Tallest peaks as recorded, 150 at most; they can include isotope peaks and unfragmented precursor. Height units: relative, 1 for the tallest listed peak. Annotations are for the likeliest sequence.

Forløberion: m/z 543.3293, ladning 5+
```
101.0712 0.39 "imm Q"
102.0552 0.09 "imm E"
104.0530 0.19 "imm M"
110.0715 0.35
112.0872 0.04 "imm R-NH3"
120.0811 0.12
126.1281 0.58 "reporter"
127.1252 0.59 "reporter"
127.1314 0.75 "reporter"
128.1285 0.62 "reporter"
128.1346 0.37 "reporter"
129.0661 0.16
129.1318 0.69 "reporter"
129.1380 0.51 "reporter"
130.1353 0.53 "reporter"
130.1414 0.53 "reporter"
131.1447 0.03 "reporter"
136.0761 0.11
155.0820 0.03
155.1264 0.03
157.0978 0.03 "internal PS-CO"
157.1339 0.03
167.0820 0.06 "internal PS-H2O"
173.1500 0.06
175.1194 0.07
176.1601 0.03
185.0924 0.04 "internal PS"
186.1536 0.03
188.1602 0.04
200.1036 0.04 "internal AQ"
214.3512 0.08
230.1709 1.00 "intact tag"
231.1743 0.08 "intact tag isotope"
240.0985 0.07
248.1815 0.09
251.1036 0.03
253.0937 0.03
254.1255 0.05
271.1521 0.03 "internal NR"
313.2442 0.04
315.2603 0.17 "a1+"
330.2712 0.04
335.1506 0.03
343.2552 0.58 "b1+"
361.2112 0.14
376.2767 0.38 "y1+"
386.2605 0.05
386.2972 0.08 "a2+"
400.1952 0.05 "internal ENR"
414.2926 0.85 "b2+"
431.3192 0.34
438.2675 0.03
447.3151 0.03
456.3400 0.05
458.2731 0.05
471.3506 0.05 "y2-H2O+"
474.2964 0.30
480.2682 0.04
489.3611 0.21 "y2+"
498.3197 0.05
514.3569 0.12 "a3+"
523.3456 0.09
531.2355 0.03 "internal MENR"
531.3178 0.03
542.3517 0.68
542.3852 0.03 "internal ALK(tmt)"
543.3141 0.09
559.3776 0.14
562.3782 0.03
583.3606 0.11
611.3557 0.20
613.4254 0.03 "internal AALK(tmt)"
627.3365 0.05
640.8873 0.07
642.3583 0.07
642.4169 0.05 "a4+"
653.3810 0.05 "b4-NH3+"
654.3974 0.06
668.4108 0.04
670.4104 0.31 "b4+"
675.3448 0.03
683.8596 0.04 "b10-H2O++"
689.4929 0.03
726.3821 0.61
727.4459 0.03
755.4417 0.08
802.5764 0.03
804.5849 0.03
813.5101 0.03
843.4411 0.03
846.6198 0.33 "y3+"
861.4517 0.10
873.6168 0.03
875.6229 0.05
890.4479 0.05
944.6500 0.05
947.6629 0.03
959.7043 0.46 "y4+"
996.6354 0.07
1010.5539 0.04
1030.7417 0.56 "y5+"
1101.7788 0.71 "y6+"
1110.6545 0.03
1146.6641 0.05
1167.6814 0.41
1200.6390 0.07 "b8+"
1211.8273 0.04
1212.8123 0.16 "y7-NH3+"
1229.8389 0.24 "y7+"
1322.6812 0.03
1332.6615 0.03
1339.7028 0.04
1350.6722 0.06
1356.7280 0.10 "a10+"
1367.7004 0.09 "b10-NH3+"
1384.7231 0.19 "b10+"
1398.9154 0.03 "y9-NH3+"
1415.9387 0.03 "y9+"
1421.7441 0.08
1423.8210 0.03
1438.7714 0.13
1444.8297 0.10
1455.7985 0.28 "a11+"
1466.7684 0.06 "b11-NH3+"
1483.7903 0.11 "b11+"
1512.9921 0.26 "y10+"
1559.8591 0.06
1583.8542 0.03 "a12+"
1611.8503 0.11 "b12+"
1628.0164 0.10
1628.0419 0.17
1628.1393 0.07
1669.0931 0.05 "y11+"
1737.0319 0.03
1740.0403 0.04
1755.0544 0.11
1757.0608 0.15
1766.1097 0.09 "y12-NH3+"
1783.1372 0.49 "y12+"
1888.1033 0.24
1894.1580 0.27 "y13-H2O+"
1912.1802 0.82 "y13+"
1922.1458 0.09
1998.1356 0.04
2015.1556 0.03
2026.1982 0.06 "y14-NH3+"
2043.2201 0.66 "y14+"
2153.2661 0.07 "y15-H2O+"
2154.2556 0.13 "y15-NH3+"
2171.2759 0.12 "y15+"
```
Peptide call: (tmt)-LAQQMENRPSVQAALK(tmt)LK(tmt), 0.99
Molecular formula: C111[13C]12H213N30[15N]3O32S | Calculated monoisotopic mass: 2711.6089 Da | Error: +0.5 ppm | Backbone bonds with an ion: 17 of 17 | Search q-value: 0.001 | Measured neutral mass: 2711.610 Da | Stretches of unproven order: none

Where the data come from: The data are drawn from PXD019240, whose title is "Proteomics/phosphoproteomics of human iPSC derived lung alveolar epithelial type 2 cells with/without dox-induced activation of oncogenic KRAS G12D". organism=Homo sapiens. Sample details: strain: iPSC line with NKX2-1 GFP and SFTPC tdTomato reporters; material: iPSC-derived alveolar epithelial type 2 cells; genotype: doxycycline-inducible KRAS G12D in AAVS1; extract: whole proteome; tmt mix: doxycycline vs vehicle. Proteins were cut into peptides with trypsin. Note that the instrument was Q Exactive HF-X. Fragment m/z values are singly charged equivalents where a charge could be assigned, and as recorded otherwise.